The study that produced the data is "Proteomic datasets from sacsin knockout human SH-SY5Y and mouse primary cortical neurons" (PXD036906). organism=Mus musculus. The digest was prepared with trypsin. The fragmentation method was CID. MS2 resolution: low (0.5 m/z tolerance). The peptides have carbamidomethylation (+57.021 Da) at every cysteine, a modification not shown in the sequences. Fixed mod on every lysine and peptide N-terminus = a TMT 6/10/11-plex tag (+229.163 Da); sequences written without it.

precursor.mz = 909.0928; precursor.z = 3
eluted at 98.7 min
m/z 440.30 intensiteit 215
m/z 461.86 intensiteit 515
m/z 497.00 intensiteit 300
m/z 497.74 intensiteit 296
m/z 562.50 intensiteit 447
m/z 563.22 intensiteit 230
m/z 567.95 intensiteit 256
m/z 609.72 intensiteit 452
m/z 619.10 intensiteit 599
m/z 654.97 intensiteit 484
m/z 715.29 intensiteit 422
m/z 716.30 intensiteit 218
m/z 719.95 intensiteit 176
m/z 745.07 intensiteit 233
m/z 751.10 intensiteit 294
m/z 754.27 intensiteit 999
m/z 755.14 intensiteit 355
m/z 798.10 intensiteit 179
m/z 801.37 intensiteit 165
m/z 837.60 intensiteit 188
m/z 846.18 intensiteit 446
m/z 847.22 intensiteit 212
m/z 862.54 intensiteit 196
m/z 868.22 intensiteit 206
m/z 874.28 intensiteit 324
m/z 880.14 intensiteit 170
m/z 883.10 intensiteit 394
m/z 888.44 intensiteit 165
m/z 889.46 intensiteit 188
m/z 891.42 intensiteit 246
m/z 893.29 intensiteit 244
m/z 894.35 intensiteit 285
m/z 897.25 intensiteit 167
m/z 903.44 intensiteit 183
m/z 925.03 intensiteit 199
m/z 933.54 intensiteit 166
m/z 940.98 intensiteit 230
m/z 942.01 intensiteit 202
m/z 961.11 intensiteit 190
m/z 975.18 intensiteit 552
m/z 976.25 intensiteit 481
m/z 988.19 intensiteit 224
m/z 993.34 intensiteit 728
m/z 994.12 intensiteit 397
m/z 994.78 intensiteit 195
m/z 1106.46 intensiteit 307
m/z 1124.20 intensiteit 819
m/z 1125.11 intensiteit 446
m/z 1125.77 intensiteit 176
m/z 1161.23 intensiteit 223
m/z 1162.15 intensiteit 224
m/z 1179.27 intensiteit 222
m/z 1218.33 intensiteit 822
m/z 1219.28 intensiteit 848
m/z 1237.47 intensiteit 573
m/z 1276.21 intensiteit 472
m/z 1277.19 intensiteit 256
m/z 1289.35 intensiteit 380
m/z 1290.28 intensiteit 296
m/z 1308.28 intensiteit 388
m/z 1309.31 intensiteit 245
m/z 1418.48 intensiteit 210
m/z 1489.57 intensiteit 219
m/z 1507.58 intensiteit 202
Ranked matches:
1. FCVDNGAMIAQAGWEMFQAGHR (confidence 0.99)
PTMs: only the fixed ones | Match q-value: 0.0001 | From protein: tRNA N6-adenosine threonylcarbamoyltransferase (Osgep, Q8BWU5) | Location: 291-312 | Order not shown by the fragments: F1-D4, N5-A7, Q18-A19, G20-H21
Ion assignments:
m/z 440.30 intensiteit 215 "?"
m/z 461.86 intensiteit 515 "?"
m/z 497.00 intensiteit 300 "y(13)+++ or b(7)++"
m/z 497.74 intensiteit 296 "?"
m/z 562.50 intensiteit 447 "?"
m/z 563.22 intensiteit 230 "?"
m/z 567.95 intensiteit 256 "y(5)+"
m/z 609.72 intensiteit 452 "y(10)++"
m/z 619.10 intensiteit 599 "?"
m/z 654.97 intensiteit 484 "?"
m/z 715.29 intensiteit 422 "y(6)+"
m/z 716.30 intensiteit 218 "y(6)+ iso1"
m/z 719.95 intensiteit 176 "?"
m/z 745.07 intensiteit 233 "y(13)++ or b(12)-H2O++"
m/z 751.10 intensiteit 294 "b(4)+"
m/z 754.27 intensiteit 999 "b(12)++"
m/z 755.14 intensiteit 355 "?"
m/z 798.10 intensiteit 179 "?"
m/z 801.37 intensiteit 165 "y(14)++"
m/z 837.60 intensiteit 188 "?"
m/z 846.18 intensiteit 446 "y(7)+"
m/z 847.22 intensiteit 212 "?"
m/z 862.54 intensiteit 196 "?"
m/z 868.22 intensiteit 206 "?"
m/z 874.28 intensiteit 324 "?"
m/z 880.14 intensiteit 170 "?"
m/z 883.10 intensiteit 394 "?"
m/z 888.44 intensiteit 165 "?"
m/z 889.46 intensiteit 188 "?"
m/z 891.42 intensiteit 246 "?"
m/z 893.29 intensiteit 244 "y(16)-H2O++"
m/z 894.35 intensiteit 285 "?"
m/z 897.25 intensiteit 167 "?"
m/z 903.44 intensiteit 183 "?"
m/z 925.03 intensiteit 199 "?"
m/z 933.54 intensiteit 166 "?"
m/z 940.98 intensiteit 230 "?"
m/z 942.01 intensiteit 202 "?"
m/z 961.11 intensiteit 190 "?"
m/z 975.18 intensiteit 552 "y(8)+"
m/z 976.25 intensiteit 481 "?"
m/z 988.19 intensiteit 224 "y(18)++"
m/z 993.34 intensiteit 728 "b(7)+"
m/z 994.12 intensiteit 397 "?"
m/z 994.78 intensiteit 195 "?"
m/z 1106.46 intensiteit 307 "?"
m/z 1124.20 intensiteit 819 "b(8)+"
m/z 1125.11 intensiteit 446 "b(8)+ iso1"
m/z 1125.77 intensiteit 176 "?"
m/z 1161.23 intensiteit 223 "y(9)+"
m/z 1162.15 intensiteit 224 "?"
m/z 1179.27 intensiteit 222 "b(19)++"
m/z 1218.33 intensiteit 822 "y(10)+"
m/z 1219.28 intensiteit 848 "?"
m/z 1237.47 intensiteit 573 "b(9)+"
m/z 1276.21 intensiteit 472 "b(21)++"
m/z 1277.19 intensiteit 256 "?"
m/z 1289.35 intensiteit 380 "y(11)+"
m/z 1290.28 intensiteit 296 "y(11)+ iso1"
m/z 1308.28 intensiteit 388 "b(10)+"
m/z 1309.31 intensiteit 245 "b(10)+ iso1"
m/z 1418.48 intensiteit 210 "b(11)-H2O+"
m/z 1489.57 intensiteit 219 "b(12)-H2O+"
m/z 1507.58 intensiteit 202 "b(12)+"